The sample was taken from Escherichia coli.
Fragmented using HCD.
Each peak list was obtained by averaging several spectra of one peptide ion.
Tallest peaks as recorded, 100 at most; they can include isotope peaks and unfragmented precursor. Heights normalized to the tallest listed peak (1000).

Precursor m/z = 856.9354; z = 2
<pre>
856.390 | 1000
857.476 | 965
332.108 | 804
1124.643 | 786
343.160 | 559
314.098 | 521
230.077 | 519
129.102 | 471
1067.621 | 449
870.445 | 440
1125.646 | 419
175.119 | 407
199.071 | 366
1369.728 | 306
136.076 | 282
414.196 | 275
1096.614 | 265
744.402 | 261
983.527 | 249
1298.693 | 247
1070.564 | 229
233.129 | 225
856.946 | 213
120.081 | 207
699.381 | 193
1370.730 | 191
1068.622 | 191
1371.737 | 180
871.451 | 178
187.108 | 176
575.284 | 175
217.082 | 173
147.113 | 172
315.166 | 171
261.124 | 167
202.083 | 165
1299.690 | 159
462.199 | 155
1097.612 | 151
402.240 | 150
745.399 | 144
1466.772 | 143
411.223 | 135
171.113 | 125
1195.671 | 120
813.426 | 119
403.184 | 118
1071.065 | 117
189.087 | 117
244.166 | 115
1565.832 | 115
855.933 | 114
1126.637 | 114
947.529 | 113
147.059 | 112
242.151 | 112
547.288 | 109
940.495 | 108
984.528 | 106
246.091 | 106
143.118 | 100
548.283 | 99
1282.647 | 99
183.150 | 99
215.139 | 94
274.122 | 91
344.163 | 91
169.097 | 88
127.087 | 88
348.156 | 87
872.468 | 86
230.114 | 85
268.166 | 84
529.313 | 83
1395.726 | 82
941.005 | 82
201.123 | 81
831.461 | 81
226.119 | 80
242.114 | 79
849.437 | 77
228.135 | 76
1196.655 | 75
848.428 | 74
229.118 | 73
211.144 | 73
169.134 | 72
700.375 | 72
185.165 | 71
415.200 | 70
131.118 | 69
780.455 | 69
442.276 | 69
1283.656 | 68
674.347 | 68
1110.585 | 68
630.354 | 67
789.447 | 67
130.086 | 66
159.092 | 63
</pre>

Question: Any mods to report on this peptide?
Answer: Yes, specifically carboxylation on M5.

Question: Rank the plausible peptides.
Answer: NDIAM(+43.99)GPLINAAALER
Probability correct: 0.99

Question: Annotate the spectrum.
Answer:
m/z 175.119: y1
m/z 630.354: y6
m/z 744.402: y7
m/z 1067.621: y10
m/z 1124.643: y11
m/z 230.077: b2
m/z 343.160: b3
m/z 414.196: b4
m/z 1282.647: y12-NH3
m/z 1466.772: y14-NH3
m/z 202.083: a2
m/z 315.166: a3
m/z 848.428: parent-NH3++
m/z 856.946: parent++
m/z 268.166: int GPL
m/z 344.163: b3 M+1
m/z 415.200: b4 M+1
m/z 745.399: y7 M+1
m/z 1068.622: y10 M+1
m/z 1125.646: y11 M+1
m/z 1126.637: y11 M+2
m/z 1283.656: y12-NH3 M+1